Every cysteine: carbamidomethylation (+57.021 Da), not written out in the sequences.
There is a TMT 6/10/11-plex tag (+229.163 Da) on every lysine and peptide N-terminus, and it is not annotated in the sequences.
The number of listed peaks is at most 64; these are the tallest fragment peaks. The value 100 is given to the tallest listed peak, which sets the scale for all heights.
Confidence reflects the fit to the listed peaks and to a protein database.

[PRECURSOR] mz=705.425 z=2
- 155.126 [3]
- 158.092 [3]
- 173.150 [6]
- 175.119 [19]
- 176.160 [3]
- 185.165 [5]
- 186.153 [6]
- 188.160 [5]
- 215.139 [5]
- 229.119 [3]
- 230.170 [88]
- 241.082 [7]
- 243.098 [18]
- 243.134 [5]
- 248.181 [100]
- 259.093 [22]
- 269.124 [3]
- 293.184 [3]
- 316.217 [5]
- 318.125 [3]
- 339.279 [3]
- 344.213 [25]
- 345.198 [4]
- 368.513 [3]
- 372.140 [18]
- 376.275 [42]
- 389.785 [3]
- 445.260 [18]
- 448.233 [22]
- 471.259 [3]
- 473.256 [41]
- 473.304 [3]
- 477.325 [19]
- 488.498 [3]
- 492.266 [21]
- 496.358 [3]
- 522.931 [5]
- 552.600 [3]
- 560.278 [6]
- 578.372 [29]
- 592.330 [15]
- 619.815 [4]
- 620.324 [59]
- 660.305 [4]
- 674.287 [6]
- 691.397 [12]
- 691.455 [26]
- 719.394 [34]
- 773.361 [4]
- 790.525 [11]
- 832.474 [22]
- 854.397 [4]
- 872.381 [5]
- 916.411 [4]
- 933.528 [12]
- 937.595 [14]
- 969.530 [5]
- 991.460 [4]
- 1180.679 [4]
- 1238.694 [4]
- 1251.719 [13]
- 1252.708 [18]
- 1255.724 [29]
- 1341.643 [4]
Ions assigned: 376.275 y1 +K, 477.325 y2 +T, 578.372 y3 +T, 691.455 y4 +L, 790.525 y5 +V, 937.595 y6 +F, 344.213 b1 +N, 473.256 b2 +E, 620.324 b3 +F, 719.394 b4 +V, 832.474 b5 +L, 933.528 b6 +T, 316.217 a1, 445.260 a2, 592.330 a3, 691.397 a4, 215.139 LT internal, 230.170 whole tag
Proposed peptide: NEFVLTTK, very high, 99%
Modifications: only the fixed ones | Elemental formula: C59[13C]8H110N12[15N]2O18 | Cleavages seen: 7 of 7 | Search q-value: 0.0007 | Protein match: ATP-dependent RNA helicase DHX15 (DHX15, O43143) | Cleavage: one end was not made by the enzyme

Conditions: This one is from Homo sapiens. Experimental condition: material: lung tissue; clinical group: never-smoker lung adenocarcinoma without EGFR or ALK alteration; extract: tryptic peptides, high-pH reversed-phase fraction, global proteome; fraction: 5. Digested with trypsin. Fragmentation: HCD; instrument: Q Exactive.